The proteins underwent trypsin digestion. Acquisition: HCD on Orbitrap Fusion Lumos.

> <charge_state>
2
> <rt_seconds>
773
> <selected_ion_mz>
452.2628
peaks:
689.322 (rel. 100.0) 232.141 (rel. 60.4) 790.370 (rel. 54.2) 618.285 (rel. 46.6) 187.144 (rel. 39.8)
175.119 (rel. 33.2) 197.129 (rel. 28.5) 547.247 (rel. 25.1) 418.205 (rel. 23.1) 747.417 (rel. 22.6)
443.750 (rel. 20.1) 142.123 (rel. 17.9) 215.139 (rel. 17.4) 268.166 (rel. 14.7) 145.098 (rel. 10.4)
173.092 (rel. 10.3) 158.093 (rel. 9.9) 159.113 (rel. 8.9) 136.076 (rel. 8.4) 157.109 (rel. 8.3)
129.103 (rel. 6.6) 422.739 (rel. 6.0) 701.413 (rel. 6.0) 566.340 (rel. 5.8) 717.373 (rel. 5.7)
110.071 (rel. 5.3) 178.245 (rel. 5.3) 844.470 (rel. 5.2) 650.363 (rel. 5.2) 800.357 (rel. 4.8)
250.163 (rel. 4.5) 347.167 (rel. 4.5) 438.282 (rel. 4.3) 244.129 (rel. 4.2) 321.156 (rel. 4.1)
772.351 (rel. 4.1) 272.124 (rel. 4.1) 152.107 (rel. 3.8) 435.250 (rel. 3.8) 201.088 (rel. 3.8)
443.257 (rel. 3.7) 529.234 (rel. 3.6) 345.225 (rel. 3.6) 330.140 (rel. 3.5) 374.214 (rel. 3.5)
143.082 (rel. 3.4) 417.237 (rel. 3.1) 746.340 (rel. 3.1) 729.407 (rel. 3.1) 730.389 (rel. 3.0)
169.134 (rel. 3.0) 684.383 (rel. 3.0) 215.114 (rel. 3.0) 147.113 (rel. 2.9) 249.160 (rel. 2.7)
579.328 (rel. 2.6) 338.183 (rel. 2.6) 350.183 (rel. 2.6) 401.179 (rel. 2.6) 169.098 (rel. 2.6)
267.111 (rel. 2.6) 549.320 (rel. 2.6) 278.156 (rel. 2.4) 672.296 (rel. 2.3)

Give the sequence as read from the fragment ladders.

For precursor m/z 452.2628 and charge 2+: neutral mass 902.511 Da.

y-ion ladder, read starting at the C-terminus, from H2O plus a proton (19.018):
y1 175.119: +156.101 = R
y2 338.183: +163.064 = Y
y4 579.328: +241.145 = a gap consistent with L/I + Q
y5 650.363: +71.035 = A
y6 747.417: +97.054 = P
From: last y ion; to: whole peptide (MH+); difference: 156.10 = R

With a proton (1.007) as the starting point, the b ladder from the N-terminus reads:
b ion 438.282: +437.275 = a gap of unknown composition
b ion 566.340: +128.058 = Q
b ion 729.407: +163.067 = Y
Taking water and the last b ion from MH+ leaves 156.10 = R

Between the cleavages of b 438.282 and y 579.328, by the precursor mass: 113.08 = L/I

The spectrum matches RPAIQYR, whose calculated mass is 902.509 Da. These steps cannot tell L from I.

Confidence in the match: 0.99
Explained peaks: 175.119 [y1], 747.417 [y6], 443.750 [p-NH3++], 158.093 [y1-NH3], 136.076 [immonium Y], 157.109 [y1-H2O], 701.413 [a6], 566.340 [b5], 650.363 [y5], 438.282 [b4], 321.156 [y2-NH3], 443.257 [p-H2O++], 374.214 [y6++], 729.407 [b6], 730.389 [y6-NH3], 579.328 [y4], 338.183 [y2], 549.320 [b5-NH3]